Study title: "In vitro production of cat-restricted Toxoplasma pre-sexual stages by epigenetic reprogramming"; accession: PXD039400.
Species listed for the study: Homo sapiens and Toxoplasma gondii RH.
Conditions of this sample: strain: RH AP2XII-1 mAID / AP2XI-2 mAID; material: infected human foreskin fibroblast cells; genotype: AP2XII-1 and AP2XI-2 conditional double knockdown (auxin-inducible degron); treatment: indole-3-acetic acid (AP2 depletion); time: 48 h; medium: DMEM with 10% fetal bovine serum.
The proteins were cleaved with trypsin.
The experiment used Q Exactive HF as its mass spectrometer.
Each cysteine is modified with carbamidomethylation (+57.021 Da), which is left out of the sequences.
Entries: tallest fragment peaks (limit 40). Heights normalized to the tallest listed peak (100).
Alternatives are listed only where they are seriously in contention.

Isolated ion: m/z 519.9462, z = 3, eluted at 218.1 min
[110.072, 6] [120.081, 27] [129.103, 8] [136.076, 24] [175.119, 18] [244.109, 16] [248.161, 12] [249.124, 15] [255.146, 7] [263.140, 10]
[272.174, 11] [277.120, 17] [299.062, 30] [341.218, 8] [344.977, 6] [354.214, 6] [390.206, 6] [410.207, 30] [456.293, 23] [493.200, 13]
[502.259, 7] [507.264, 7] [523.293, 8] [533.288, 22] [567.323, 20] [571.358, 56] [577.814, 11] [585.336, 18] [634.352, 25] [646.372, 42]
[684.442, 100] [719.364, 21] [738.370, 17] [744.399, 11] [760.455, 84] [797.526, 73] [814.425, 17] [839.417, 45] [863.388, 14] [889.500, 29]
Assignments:
y7+	839.417
b3+	410.207
imm(F)	120.081
imm(Y)	136.076
y6+	738.370
y2+	248.161
b2+	263.140
y1-H2O+	129.103
b4+	523.293
Top candidate: VYFLPVTDEFVTK [almost certain]
Modifications: none
Precursor error: +2.6 ppm
Share of listed intensity explained: 20%
Bonds covered: 6 of 12
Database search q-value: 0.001
Measured neutral mass: 1556.817 Da